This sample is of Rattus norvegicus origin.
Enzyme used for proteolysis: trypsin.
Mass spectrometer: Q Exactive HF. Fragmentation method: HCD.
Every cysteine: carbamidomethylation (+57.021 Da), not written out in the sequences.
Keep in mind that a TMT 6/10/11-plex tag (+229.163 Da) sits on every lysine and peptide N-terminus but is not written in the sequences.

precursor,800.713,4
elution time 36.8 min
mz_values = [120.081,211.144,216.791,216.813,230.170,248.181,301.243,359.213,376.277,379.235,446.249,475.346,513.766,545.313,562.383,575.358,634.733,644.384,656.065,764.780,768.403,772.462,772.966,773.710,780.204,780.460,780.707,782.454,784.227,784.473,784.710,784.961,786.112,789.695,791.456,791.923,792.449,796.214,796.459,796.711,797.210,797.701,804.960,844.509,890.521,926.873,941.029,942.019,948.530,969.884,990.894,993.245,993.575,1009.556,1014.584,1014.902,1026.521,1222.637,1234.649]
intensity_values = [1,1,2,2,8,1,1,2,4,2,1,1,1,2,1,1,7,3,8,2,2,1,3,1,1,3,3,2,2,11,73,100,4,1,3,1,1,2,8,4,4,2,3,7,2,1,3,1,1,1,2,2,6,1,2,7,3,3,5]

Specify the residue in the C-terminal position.
Lysine, i.e. K.

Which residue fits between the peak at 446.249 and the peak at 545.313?
The gap comes to 99.064. The residue that fits is valine (V), residue mass 99.068.

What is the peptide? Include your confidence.
ESVVFVQTDKPM[Oxidation]YKPGQSVK
Assignment confidence: 99%

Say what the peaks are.
* 376.277 = y1
* 475.346 = y2
* 562.383 = y3
* 844.509 = y6
* 804.960 = y10^2
* 656.065 = y11^3
* 359.213 = b1
* 446.249 = b2
* 545.313 = b3
* 644.384 = b4
* 791.456 = b5
* 890.521 = b6
* 1234.649 = b9
* 796.459 = b10^2
* 786.112 = b14^3
* 772.966 = y10-CH4SO^2
* 784.710 = precursor-CH4SO^4
* 796.214 = precursor-H2O^4
* 120.081 = imm(F)
* 230.170 = tag ion
* 784.961 = precursor-CH4SO^4+i

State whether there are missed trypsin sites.
No.